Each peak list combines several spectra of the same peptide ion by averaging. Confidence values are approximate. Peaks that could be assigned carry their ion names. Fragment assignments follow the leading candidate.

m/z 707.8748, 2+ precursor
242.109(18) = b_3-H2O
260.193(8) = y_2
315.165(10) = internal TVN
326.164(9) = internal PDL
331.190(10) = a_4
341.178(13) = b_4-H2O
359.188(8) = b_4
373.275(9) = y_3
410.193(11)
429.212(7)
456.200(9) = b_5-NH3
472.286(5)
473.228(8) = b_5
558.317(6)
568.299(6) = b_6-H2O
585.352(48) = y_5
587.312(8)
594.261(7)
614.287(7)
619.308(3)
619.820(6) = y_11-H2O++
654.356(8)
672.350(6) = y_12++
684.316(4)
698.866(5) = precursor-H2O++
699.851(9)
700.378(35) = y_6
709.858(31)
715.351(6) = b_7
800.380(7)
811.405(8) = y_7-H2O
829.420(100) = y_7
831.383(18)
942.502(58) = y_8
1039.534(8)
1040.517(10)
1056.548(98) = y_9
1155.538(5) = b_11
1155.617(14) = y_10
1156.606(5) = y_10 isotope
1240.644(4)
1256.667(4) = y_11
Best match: ASTVNLEDPDLIK
Est. probability: 0.99
Lower-ranked matches: none in contention
Chemical formula: C61H103N15O23
Cleavages seen: 10 of 12
Order not shown by the fragments: P9-D10, I12-K13

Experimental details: Sample source (organism): Zea mays. Fragmentation = CID.